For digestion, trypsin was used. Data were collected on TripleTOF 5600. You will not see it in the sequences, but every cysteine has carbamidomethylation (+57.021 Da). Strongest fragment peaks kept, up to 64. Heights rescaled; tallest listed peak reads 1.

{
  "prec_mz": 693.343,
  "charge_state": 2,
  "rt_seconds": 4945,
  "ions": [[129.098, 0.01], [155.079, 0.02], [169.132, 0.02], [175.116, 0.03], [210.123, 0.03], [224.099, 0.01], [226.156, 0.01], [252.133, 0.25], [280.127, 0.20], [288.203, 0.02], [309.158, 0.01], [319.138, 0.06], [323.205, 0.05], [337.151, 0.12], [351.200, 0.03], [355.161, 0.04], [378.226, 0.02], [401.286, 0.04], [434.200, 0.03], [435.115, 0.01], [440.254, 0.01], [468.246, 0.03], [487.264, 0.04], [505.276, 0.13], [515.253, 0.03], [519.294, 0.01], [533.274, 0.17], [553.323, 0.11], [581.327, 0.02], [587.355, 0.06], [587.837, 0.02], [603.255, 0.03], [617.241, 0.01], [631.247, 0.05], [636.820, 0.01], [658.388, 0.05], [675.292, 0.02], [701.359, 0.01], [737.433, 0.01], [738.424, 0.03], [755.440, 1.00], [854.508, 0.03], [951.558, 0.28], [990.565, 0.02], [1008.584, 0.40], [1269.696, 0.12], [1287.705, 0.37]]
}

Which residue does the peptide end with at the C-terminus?
R = arginine.

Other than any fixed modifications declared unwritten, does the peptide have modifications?
Yes, it carries acetylation on the N-terminus and phosphorylation on S2.

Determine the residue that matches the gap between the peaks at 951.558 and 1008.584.
The residue matching the gap of 57.026 is glycine (G), residue mass 57.021.

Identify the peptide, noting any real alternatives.
(+42.01)-AS(+79.97)PGPVPAGELLR [high, 99%]

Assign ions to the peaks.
[(755.440, "y7"), (1008.584, "y10"), (951.558, "y9"), (252.133, "internal PGP"), (280.127, "b3-H3PO4"), (533.274, "b6-H3PO4"), (337.151, "b4-H3PO4"), (553.323, "y11^2"), (587.355, "y5"), (631.247, "b6"), (658.388, "y6"), (355.161, "internal PAGE"), (401.286, "y3"), (738.424, "y7-NH3"), (351.200, "internal PGPV"), (603.255, "a6"), (175.116, "y1"), (434.200, "b5-H3PO4"), (468.246, "internal PAGEL"), (854.508, "y8"), (587.837, "y12-H3PO4^2"), (288.203, "y2"), (155.079, "internal PG"), (990.565, "y10-H2O"), (378.226, "y7^2"), (581.327, "internal PAGELL"), (701.359, "b8-H3PO4"), (737.433, "y7-H2O"), (519.294, "internal PGPVPA"), (636.820, "y12^2")]

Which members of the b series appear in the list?
b6.

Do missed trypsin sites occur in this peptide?
Zero.